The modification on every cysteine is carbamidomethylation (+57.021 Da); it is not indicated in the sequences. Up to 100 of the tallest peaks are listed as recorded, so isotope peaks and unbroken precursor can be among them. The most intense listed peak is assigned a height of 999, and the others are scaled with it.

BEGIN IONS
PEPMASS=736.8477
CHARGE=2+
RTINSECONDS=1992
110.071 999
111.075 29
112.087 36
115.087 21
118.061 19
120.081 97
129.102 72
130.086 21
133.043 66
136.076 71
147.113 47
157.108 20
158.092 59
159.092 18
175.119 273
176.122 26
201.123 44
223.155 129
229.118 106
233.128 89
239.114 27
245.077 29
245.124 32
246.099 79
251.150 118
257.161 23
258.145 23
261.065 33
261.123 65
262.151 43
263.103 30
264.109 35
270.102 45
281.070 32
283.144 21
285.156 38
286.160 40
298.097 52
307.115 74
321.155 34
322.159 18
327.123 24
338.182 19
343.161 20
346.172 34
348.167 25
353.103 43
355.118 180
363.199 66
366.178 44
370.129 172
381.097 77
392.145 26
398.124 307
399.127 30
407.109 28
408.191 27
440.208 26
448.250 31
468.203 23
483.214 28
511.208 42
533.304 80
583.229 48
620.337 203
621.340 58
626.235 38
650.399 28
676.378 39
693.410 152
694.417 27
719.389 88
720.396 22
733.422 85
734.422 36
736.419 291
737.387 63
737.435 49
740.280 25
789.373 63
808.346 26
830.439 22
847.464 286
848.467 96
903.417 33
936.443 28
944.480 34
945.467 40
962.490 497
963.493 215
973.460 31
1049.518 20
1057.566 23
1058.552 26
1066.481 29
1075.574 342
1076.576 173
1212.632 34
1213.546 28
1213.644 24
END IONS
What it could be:
1) [+43.0058]-GCHLDNLSGLTSR [confident]
Mods: carbamylation on the N-terminus; Calculated mass: 1471.6838 Da; Matched intensity: 67%; Backbone bonds with an ion: 10 of 12; From protein: Granulocyte-macrophage colony-stimulating factor receptor subunit alpha (CSF2RA, P15509)
Peak identities: imm(H) 110.071, y9 962.490, y10 1075.574, b3 398.124, y8 847.464, y1 175.119, y9 isotope 963.493, y6 620.337, y10 isotope 1076.576, a3 370.129, int HL-CO 223.155, int HL 251.150, int LD 229.118, y8 isotope 848.467, y7 733.422, y5 533.304, imm(C(cam)) 133.043, y3 363.199, y1-NH3 158.092, y6 isotope 621.340, int CH 298.097, int CH-CO 270.102, int LS 201.123, int HLD 366.178, y2 262.151, b4 511.208, y9-NH3 945.467, b5 626.235, y7 isotope 734.422, imm(R-NH3) 112.087, y3-NH3 346.172, y11 1212.632, y9-H2O 944.480, b2 261.065, y2-NH3 245.124, b3 isotope 399.127, imm(H) isotope 111.075, a4 483.214, y1 isotope 176.122, y10-NH3 1058.552, b6 740.280, y11 isotope 1213.644, int LSG 258.145, y10-H2O 1057.566, y8-NH3 830.439, y1-H2O 157.108, int LDN 343.161

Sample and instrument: The sample under study is from Homo sapiens. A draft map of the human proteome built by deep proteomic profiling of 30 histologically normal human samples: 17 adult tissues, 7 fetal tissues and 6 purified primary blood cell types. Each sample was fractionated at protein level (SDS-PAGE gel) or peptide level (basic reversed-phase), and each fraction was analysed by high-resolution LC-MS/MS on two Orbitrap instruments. Experimental condition: clinical group: histologically normal; time: adult; material: monocytes; extract: basic reversed-phase peptide fractionation; method: basic reversed-phase fractionation, LTQ Orbitrap Velos; fraction: 07. The method of fragmentation was HCD.